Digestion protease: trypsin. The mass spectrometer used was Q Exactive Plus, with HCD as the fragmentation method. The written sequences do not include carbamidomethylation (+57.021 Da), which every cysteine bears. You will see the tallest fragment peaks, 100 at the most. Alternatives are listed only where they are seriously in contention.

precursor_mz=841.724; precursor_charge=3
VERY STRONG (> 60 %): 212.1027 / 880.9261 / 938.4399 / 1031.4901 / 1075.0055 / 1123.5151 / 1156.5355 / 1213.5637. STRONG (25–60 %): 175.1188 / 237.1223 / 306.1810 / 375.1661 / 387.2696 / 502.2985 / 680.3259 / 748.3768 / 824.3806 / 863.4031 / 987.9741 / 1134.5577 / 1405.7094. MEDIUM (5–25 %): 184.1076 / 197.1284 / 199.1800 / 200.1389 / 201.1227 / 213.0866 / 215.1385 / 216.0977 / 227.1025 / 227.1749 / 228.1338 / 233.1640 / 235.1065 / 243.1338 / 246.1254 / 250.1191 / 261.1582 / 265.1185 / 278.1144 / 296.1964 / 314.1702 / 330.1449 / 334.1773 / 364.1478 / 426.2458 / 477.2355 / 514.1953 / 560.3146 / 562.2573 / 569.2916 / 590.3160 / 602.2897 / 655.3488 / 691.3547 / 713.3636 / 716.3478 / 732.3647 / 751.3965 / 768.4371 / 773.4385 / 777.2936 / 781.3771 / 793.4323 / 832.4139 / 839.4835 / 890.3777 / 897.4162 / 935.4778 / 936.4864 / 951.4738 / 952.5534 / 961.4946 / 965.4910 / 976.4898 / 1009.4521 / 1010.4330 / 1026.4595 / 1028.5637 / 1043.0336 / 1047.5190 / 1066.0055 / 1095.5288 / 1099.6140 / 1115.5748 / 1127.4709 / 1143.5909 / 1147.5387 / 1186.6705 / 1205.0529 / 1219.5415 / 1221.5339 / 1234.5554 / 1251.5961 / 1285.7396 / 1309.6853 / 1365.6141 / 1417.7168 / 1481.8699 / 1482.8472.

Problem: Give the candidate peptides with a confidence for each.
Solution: PNYSSVDLSEVEWEDRDDVLR 99%

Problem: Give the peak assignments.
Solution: y1 175.1188; y3 387.2696; y4 502.2985; y9^2 602.2897; y11^2 716.3478; y13^2 824.3806; y14^2 880.9261; y15^2 938.4399; y16^2 987.9741; y17^2 1031.4901; y18^2 1075.0055; y19^2 1156.5355; y20^2 1213.5637; b2 212.1027; b3 375.1661; y18-18^2 1066.0055; y19-18^2 1147.5387; y20-17^2 1205.0529; a2 184.1076; internal-LS 201.1227; internal-NY-28 250.1191; internal-NY 278.1144

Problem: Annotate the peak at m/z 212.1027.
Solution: m/z 212.1027 represents b2, namely the first 2 residues (PN), charge 1+.

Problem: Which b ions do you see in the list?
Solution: b2 and b3.

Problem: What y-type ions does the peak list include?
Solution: y1, y3, y4, y9, y11, y13, y14, y15, y16, y17, y18, y19 and y20.

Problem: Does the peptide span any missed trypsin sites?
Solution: Uncut after R16; total 1.